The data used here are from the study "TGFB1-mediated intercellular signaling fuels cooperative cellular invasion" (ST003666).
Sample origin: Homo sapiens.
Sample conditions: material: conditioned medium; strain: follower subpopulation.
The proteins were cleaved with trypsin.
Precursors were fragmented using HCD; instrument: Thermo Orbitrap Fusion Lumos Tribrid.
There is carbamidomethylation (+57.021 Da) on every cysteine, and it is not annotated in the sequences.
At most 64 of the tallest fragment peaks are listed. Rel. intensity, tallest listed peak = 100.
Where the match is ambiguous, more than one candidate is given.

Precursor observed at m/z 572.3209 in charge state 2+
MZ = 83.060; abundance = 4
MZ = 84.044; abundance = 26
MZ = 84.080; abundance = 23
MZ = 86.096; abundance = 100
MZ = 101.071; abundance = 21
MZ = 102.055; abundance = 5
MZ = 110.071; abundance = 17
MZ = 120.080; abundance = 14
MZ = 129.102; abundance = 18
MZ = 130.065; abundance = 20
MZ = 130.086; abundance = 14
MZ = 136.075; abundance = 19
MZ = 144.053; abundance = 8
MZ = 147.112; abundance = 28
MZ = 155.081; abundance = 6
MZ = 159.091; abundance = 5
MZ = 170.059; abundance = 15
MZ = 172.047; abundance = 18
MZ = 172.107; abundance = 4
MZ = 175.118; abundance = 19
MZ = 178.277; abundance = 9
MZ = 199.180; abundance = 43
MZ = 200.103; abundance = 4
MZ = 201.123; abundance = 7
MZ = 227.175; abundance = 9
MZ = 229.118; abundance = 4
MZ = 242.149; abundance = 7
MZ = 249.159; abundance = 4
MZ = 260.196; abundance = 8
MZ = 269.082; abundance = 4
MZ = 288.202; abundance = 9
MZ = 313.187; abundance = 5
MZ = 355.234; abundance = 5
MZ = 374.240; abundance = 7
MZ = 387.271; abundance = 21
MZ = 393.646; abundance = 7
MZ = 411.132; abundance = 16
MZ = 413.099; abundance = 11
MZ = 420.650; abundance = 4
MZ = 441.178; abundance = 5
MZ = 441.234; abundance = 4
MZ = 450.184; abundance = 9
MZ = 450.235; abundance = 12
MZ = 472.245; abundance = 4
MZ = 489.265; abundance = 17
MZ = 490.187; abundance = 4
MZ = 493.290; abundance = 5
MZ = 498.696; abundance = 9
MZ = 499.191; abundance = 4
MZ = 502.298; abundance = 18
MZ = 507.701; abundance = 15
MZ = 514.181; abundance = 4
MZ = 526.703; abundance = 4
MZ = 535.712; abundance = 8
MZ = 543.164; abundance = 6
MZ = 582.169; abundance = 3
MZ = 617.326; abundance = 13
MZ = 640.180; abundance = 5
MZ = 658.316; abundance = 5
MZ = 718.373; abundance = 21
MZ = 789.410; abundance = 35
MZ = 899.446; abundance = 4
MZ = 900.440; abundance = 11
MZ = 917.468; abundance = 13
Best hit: LLQATDDVLR - high
Theoretical neutral mass: 1142.6295 Da | Precursor mass error: -2.0 ppm | Share of listed intensity explained: 49% | Backbone bonds with an ion: 8 of 9 | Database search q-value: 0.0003 | From protein: Pentraxin-related protein PTX3 (PTX3, P26022) | Residues: 73-82 | Order not shown by the fragments: none
Peak assignments: {"175.118": "y1", "288.202": "y2", "387.271": "y3", "502.298": "y4", "617.326": "y5", "718.373": "y6", "789.410": "y7", "917.468": "y8", "227.175": "b2", "355.234": "b3", "900.440": "y8-NH3", "450.235": "y8-H2O(2+)", "199.180": "a2", "172.107": "int. QA-CO", "200.103": "int. QA", "242.149": "int. LQ", "313.187": "int. LQA", "84.044": "Q-NH3 immonium", "86.096": "L/I immonium", "101.071": "Q immonium"}